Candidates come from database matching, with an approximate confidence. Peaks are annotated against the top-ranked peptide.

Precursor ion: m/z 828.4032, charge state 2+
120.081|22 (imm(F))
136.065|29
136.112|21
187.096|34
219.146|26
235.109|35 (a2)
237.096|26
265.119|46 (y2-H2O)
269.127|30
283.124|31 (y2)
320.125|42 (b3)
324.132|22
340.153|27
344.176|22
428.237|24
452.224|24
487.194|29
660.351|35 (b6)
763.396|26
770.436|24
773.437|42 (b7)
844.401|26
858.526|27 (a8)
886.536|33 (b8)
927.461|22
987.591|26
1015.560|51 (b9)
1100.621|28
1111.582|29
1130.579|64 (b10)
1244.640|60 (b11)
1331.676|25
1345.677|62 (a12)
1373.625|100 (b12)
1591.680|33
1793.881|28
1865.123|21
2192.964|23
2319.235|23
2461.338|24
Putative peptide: DFGLARLIEDNEYT
Assignment confidence: 99%
Modified residues: none; Chemical formula: C73H110N18O26; Explained intensity: 49%; Residues whose order the peaks leave open: D1-G3, L4-R6, Y13-T14

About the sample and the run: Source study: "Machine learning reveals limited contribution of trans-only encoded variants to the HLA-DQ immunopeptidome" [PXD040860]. The sample was obtained from Homo sapiens. Protease treatment was omitted before the peptides were measured. Acquisition instrument: TripleTOF 5600.